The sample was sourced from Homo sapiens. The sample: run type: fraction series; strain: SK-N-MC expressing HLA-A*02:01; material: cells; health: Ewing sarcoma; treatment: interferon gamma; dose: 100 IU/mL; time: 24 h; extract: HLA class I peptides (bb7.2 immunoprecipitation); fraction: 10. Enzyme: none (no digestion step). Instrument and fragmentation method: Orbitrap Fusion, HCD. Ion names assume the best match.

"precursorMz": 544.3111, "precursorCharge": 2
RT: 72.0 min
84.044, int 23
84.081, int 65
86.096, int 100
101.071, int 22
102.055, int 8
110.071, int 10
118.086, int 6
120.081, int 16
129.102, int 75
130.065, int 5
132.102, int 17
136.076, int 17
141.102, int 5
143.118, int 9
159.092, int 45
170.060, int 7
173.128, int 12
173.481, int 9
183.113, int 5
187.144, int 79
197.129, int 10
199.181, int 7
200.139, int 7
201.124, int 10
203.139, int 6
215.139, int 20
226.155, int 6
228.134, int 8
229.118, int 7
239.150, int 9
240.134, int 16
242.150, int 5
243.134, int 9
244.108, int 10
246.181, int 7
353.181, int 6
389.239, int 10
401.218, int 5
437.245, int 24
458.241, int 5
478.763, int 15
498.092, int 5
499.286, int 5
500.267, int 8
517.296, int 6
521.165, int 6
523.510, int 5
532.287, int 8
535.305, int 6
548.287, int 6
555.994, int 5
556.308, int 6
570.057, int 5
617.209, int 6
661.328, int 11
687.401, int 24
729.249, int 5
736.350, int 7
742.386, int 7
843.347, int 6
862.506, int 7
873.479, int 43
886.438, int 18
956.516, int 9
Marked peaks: y1 +L at 132.102, y3 +KE at 389.239, y4 +Q at 517.296, y6 +GI at 687.401, y7 +W at 873.479, y7²⁺ at 437.245, b2 +TL at 215.139, b3 +W at 401.218, b4 +G at 458.241, b8 at 956.516, b8²⁺ at 478.763, y2-H2O at 243.134, y4-H2O at 499.286, y4-NH3 at 500.267, b2-H2O at 197.129, a2 at 187.144, p-H2O²⁺ at 535.305, int IQ at 242.150, int WG at 244.108, E-H2O immonium at 84.044, K-NH3 immonium at 84.081, L/I immonium at 86.096, Q immonium at 101.071, E immonium at 102.055, W immonium at 159.092
Matches:
1. TLWGIQKEL, 99%
Modified residues: none
Formula: C51H82N12O14
Error: +0.3 ppm
Share of listed intensity explained: 60%
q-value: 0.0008
Source protein: L-lactate dehydrogenase A chain (LDHA, P00338)
Organism: Homo sapiens
Order not fixed by the main ion series: T1-L2, K7-E8